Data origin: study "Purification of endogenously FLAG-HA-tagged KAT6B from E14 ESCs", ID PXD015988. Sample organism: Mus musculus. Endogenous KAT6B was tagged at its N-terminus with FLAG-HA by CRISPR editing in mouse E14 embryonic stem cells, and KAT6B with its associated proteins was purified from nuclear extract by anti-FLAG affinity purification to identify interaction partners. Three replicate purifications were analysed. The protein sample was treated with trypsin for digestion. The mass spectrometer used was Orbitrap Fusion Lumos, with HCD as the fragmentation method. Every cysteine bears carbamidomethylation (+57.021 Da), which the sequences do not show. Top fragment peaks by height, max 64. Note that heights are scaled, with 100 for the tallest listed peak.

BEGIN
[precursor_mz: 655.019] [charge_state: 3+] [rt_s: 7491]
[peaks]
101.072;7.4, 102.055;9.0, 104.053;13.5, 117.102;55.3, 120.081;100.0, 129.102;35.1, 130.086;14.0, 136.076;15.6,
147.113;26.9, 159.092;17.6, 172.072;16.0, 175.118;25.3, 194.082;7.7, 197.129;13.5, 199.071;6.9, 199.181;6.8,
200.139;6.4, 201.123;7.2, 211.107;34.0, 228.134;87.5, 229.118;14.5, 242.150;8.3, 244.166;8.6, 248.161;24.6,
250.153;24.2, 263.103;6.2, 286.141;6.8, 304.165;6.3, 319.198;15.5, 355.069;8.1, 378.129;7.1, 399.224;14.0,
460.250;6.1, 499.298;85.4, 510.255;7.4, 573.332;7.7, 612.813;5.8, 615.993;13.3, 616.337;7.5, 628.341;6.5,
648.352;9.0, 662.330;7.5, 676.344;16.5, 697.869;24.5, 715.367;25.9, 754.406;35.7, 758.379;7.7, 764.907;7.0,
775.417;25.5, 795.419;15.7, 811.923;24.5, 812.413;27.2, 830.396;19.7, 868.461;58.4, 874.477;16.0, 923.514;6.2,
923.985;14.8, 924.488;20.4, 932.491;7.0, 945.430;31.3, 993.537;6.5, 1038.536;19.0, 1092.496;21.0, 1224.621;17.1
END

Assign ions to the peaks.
[(101.072, "immonium Q"), (102.055, "immonium E"), (120.081, "immonium F"), (129.102, "y1-H2O"), (130.086, "y1-NH3"), (147.113, "y1"), (159.092, "immonium W"), (200.139, "a2"), (201.123, "internal LD-CO"), (211.107, "b2-NH3"), (228.134, "b2"), (229.118, "internal LD"), (242.150, "internal QL"), (248.161, "y2"), (286.141, "internal DLG"), (319.198, "y3"), (399.224, "internal LDLG"), (612.813, "y10^2"), (648.352, "y6"), (697.869, "y12^2"), (754.406, "y13^2"), (795.419, "y7"), (811.923, "y14^2"), (868.461, "y15^2"), (923.514, "y8"), (923.985, "y16-NH3^2"), (924.488, "y16-NH3^2 iso1"), (932.491, "y16^2"), (1038.536, "y9"), (1224.621, "y10")]

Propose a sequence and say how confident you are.
VQLDLGLWDKFSELATK - 0.99

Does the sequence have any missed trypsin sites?
1 left uncut: after K10.